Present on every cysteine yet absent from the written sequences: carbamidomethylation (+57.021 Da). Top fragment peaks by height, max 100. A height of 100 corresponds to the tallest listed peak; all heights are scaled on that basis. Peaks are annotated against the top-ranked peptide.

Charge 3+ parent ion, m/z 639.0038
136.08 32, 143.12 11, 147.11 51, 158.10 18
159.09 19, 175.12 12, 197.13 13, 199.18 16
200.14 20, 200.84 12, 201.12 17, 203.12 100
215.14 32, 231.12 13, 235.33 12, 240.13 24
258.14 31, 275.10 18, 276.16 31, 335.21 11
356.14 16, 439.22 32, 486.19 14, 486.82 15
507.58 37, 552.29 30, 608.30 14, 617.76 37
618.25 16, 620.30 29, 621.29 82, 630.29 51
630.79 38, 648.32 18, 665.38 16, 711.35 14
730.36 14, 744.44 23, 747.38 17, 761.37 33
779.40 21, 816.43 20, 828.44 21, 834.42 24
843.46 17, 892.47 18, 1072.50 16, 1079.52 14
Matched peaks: 136.08 (immonium Y), 147.11 (y(1)), 203.12 (a(2)), 231.12 (b(2)), 258.14 (y(2)-18), 276.16 (y(2)), 439.22 (y(3)), 552.29 (y(4)), 665.38 (y(5)), 828.44 (y(6)), 834.42 (y(13)-17^2), 892.47 (y(14)^2), 1072.50 (y(8))
Sequence: MVQKLDKDEYLIYEK, 99%
Mods: none
Molecular formula: C87H139N19O27S
Calculated monoisotopic mass: 1913.9809 Da
Error: +4.5 ppm
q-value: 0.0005
Taxon: Bacillus atrophaeus
Precursor neutral mass: 1913.990 Da

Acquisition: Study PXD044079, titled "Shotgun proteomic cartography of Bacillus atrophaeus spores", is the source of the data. Sample: Bacillus atrophaeus ATCC 9372. Experimental condition: strain: ATCC 9372; material: spores; extract: SDS-PAGE single band, trypsin digest. Digestion enzyme: trypsin. MS/MS acquired on Q Exactive HF.